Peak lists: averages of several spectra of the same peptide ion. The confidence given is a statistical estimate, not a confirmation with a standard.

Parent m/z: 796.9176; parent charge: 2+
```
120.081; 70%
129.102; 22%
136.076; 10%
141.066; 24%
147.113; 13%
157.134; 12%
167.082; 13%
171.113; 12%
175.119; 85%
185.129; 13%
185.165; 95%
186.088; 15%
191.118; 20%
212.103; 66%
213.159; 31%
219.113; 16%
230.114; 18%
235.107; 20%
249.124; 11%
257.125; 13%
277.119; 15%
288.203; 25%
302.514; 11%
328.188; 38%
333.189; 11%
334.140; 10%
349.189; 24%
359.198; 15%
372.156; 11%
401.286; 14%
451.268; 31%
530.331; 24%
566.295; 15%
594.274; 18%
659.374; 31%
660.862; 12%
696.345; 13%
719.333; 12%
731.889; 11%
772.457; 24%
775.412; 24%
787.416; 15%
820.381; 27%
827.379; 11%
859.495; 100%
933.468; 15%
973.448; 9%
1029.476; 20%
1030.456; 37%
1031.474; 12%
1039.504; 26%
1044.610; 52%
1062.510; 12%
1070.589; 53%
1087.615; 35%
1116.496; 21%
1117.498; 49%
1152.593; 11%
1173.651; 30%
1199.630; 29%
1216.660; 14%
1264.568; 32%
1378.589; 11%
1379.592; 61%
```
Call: GT[Carbamyl]AFEGKSLEEIIR
Chance of being right: 99%
Modifications: carbamylation on T2 | Calculated monoisotopic mass: 1591.8206 Da | Matched intensity: 29% | Backbone bonds with an ion: 10 of 13 | Protein: Superoxide dismutase [Fe] (sodB, P0AGD3) | Protein positions: 45-58 | Protein's organism: Escherichia coli
Matched peaks: y7 at 859.50, y1 at 175.12, imm F at 120.08, y9 at 1044.61, y5 at 659.37, y10 at 1173.65, y2 at 288.20, y4 at 530.33, y6 at 772.46, y3 at 401.29, y11^2 at 660.86, internal FEG at 334.14

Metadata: The sample is from Escherichia coli. Method used for fragmentation: HCD.